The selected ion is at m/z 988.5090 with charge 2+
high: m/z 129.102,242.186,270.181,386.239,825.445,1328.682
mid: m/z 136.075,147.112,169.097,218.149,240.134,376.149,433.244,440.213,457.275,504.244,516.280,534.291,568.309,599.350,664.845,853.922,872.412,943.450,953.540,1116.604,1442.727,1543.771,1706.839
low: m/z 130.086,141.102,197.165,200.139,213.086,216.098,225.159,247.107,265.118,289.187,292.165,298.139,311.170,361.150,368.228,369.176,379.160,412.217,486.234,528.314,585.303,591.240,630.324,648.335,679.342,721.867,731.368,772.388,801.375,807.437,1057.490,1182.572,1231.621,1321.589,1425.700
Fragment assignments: 129.102 a1, 130.086 y1-NH3, 136.075 Y immonium, 141.102 int. AP-CO, 147.112 y1, 169.097 int. AP, 200.139 y2-H2O, 213.086 int. PD, 216.098 int. TN, 218.149 y2, 240.134 int. AAP, 242.186 a2, 247.107 int. YT-H2O, 265.118 int. YT, 270.181 b2, 289.187 y3, 292.165 int. YK, 298.139 int. PEA, 311.170 int. AAAP, 361.150 int. YTN-H2O, 368.228 y4-H2O, 369.176 int. PEAA, 376.149 int. PDY, 379.160 int. YTN, 386.239 y4, 433.244 b3, 440.213 int. PEAAA, 457.275 y5, 504.244 int. PDYK, 516.280 b4-H2O, 528.314 y6, 534.291 b4, 599.350 y7, 630.324 b5-H2O, 648.335 b5, 664.845 y13++, 721.867 y14++, 772.388 y15++, 807.437 y9-H2O, 825.445 y9, 853.922 y16++, 953.540 y10, 1116.604 y11, 1231.621 y12, 1328.682 y13, 1425.700 y14-NH3, 1442.727 y14, 1543.771 y15, 1706.839 y16
Suggested sequence: (cam)-VLYTNPDYKPEAAAPAAK - 75%; alternatively another sequence or form - 25%
Neutral mass: 1975.003 Da

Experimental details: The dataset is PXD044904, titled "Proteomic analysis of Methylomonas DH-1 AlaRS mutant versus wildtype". Material from Methylomonas sp. was analysed. Recorded for this sample: strain: DH-1; material: cells; medium: nitrate mineral salts medium with 20% methane. The proteins were cleaved with trypsin. Fragmentation by HCD; spectra measured on Q Exactive Plus.